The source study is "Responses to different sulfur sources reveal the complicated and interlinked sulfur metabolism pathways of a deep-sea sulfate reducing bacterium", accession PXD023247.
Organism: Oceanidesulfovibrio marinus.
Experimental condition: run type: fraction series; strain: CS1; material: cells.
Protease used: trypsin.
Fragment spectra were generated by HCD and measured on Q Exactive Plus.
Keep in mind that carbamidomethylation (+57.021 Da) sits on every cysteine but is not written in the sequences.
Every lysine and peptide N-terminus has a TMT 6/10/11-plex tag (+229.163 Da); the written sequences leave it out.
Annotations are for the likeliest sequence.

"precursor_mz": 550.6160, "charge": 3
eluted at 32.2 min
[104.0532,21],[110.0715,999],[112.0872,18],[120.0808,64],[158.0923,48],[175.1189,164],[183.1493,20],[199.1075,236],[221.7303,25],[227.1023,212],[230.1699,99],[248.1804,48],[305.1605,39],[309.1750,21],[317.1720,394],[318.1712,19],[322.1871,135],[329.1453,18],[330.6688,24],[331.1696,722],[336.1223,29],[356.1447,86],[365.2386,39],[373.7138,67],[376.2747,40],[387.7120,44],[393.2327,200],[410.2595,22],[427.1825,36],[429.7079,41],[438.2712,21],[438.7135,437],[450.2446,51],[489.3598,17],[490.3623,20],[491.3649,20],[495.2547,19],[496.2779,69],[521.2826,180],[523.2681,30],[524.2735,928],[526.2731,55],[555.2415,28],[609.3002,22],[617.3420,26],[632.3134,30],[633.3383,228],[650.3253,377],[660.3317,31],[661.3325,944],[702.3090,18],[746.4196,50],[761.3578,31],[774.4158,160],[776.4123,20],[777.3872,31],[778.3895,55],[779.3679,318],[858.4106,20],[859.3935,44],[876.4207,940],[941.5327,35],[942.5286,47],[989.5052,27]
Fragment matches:
* 175.1189 = y1
* 322.1871 = y2
* 450.2446 = y3
* 521.2826 = y4
* 650.3253 = y5
* 779.3679 = y6
* 876.4207 = y7
* 438.7135 = y7 2+
* 989.5052 = y8
* 495.2547 = y8 2+
* 393.2327 = b1
* 524.2735 = b2
* 661.3325 = b3
* 331.1696 = b3 2+
* 774.4158 = b4
* 387.7120 = b4 2+
* 158.0923 = y1-NH3
* 305.1605 = y2-NH3
* 632.3134 = y5-H2O
* 761.3578 = y6-H2O
* 858.4106 = y7-H2O
* 859.3935 = y7-NH3
* 429.7079 = y7-H2O 2+
* 365.2386 = a1
* 496.2779 = a2
* 633.3383 = a3
* 746.4196 = a4
* 199.1075 = internal PE-CO
* 227.1023 = internal PE
* 329.1453 = internal EAQ
* 356.1447 = internal PEE
* 427.1825 = internal PEEA
* 555.2415 = internal PEEAQ
* 702.3090 = internal PEEAQF
* 104.0532 = M immonium
* 110.0715 = H immonium
* 112.0872 = R-NH3 immonium
* 120.0808 = F immonium
* 230.1699 = whole tag
Peptide call: YMHLPEEAQFR
Est. probability: 99%
Next best: n/a
Monoisotopic mass: 1648.8235 Da; Mass error: +1.6 ppm; Share of listed intensity explained: 88%